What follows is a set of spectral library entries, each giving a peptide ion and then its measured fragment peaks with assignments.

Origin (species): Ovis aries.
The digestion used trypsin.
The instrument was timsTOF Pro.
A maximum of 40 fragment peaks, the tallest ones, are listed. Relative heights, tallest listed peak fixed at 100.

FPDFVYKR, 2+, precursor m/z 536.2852
<pre>
115.124,12
240.026,4
296.903,10
302.309,15
332.164,6 = a3
342.148,9 = b3-H2O
344.162,11
356.719,21
357.710,7
360.159,26 = b3
369.234,8
392.188,6
414.224,5 = y6++
423.730,8
424.745,6
425.242,7
440.770,8
449.261,7
453.748,5 = y7-H2O++
457.241,5
459.238,7
459.570,13
462.708,13
462.754,83 = y7++
466.276,52 = y3
482.840,6
548.329,5 = y4-NH3
565.343,48 = y4
577.270,8
582.308,12
598.363,8
651.295,7
712.421,84 = y5
714.416,8
783.979,7
810.438,9
811.414,4
827.440,100 = y6
916.459,6
924.489,28 = y7
</pre>
Certainty: 0.99